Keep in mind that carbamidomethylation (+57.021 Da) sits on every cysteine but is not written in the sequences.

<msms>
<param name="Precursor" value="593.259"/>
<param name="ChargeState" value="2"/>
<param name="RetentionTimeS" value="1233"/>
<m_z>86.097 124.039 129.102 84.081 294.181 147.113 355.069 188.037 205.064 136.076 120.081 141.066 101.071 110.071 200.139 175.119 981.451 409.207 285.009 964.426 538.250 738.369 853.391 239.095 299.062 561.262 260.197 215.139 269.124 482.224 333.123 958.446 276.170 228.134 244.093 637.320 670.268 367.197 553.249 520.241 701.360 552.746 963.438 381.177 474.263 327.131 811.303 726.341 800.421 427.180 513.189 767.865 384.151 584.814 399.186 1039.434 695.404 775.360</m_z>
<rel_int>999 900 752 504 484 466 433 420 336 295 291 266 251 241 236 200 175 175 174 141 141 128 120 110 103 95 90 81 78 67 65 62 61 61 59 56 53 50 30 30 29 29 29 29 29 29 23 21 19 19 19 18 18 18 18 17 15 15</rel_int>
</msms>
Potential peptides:
1. GM(ox)QDTVEDFK | almost certain
Mods: oxidation on M2 | Elemental formula: C49H76N12O20S | Explained intensity: 49% | Backbone bonds with an ion: 8 of 9 | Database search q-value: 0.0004 | Precursor neutral mass: 1184.503 Da | Stretches of unproven order: G1-M2
Fragment annotation:
imm K-17 84.081
imm Q 101.071
imm F 120.081
y1-18 129.102
b2-64 141.066
y1 147.113
b2 205.064
b3-64 269.124
y2-18 276.170
y2 294.181
b3 333.123
b4-64 384.151
y3 409.207
y8-18^2 482.224
y4-18 520.241
y4 538.250
precursor-64^2 561.262
y5 637.320
y6 738.369
y7 853.391
y8-18 963.438
y8-17 964.426
y8 981.451

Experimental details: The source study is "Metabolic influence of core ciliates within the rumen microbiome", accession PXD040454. Derived from Capra hircus. Genome-centric metaproteomics of rumen fluid from lactating cattle and goats fed a control diet or a diet supplemented with corn oil and wheat starch, to describe the metabolic niches of rumen protozoa (ciliates) relative to bacteria and their link to methane emission. This dataset holds goat rumen fluid metaproteomes. Enzyme: trypsin. Acquisition instrument: Q Exactive HF.